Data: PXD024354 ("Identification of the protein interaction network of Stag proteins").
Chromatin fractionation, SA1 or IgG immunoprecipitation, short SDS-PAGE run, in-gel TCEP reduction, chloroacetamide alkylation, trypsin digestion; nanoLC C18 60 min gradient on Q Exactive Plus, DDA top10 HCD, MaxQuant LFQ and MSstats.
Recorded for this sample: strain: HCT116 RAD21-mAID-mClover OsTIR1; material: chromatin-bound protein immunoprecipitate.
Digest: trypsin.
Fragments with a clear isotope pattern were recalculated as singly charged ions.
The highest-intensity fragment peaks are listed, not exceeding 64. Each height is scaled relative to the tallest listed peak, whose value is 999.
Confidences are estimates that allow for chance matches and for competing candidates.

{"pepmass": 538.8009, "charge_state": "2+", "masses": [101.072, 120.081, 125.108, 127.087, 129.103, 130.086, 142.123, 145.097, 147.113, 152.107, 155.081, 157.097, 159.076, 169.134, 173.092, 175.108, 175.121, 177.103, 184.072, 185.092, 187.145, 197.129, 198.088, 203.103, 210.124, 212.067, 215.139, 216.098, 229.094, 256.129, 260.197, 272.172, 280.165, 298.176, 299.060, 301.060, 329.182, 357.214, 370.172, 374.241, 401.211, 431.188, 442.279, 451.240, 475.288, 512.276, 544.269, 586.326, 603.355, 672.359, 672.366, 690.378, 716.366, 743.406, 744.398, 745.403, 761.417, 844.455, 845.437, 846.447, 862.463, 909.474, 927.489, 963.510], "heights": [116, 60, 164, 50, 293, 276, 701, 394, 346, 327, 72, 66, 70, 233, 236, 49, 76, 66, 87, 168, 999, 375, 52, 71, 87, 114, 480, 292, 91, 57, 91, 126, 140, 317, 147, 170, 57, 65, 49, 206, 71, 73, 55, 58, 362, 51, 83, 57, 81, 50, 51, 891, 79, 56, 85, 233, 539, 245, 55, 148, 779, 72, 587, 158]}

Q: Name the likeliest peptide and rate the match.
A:
#1 LTTASQTNIK | high

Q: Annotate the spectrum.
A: y1 (147.11); y2 (260.20); y3 (374.24); y4 (475.29); y6 (690.38); y7 (761.42); y8 (862.46); y9 (963.51); b2 (215.14); y1-H2O (129.10); y1-NH3 (130.09); y3-NH3 (357.21); y5-NH3 (586.33); y6-H2O (672.37); y7-H2O (743.41); y8-H2O (844.46); y8-NH3 (845.44); b2-H2O (197.13); b3-H2O (298.18); a2 (187.15); int(TA-CO) (145.10); int(TA-H2O) (155.08); int(AS) (159.08); int(TA) (173.09); int(TT-CO) (175.11); int(TT-H2O) (185.09); int(SQ-H2O) (198.09); int(TT) (203.10); int(SQ) (216.10); int(TNI) (329.18); int(SQTN) (431.19); immonium Q (101.07)

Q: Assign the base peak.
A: Identity of m/z 187.145: a2 - the first 2 residues (LT), charge 1+, minus CO.

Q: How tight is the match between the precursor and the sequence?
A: Referenced to the computed m/z of 538.8009, the error is -0.1 ppm.

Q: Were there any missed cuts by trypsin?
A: No, none.